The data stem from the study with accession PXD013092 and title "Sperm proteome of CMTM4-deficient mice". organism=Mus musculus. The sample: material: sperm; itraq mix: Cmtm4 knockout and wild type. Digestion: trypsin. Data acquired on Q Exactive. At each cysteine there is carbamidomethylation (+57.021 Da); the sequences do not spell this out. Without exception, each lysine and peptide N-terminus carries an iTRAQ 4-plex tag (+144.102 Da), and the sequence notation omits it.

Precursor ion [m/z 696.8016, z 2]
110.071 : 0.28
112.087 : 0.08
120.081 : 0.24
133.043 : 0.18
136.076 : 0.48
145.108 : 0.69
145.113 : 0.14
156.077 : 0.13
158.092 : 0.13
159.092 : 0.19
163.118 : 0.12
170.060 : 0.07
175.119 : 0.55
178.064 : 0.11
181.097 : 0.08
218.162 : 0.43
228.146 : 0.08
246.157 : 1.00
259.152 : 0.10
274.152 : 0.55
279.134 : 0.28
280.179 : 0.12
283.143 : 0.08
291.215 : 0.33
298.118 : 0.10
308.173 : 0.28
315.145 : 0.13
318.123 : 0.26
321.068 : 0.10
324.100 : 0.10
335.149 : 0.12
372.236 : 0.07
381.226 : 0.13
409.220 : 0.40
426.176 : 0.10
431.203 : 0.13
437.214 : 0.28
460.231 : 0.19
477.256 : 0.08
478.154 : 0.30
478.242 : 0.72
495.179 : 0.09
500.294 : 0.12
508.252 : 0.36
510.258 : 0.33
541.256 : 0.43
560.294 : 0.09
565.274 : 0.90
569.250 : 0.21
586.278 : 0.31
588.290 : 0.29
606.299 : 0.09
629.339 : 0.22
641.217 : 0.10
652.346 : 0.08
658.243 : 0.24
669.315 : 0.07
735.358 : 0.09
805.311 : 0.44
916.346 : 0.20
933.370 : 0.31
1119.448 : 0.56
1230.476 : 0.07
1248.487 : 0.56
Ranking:
1. EWQFYCCR (almost certain, 99%)
Mods: only the fixed ones
Elemental formula: C59[13C]3H85N16[15N]O16S2
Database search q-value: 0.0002
From protein: Dermatopontin (Dpt, Q9QZZ6)
Residues: 127-134
Measured neutral mass: 1391.589 Da
Interpreted peaks: 246.157 = a1 | 145.108 = whole tag | 1119.448 = y7 | 274.152 = b1 | 175.119 = y1 | 136.076 = Y immonium | 805.311 = y5 | 933.370 = y6 | 478.154 = y3-NH3 | 588.290 = b3 | 318.123 = y2-NH3 | 120.081 = F immonium | 658.243 = y4 | 916.346 = y6-NH3 | 460.231 = b2 | 159.092 = W immonium | 133.043 = C(cam) immonium | 158.092 = y1-NH3 | 335.149 = y2 | 641.217 = y4-NH3 | 735.358 = b4 | 495.179 = y3 | 560.294 = a3 | 112.087 = R-NH3 immonium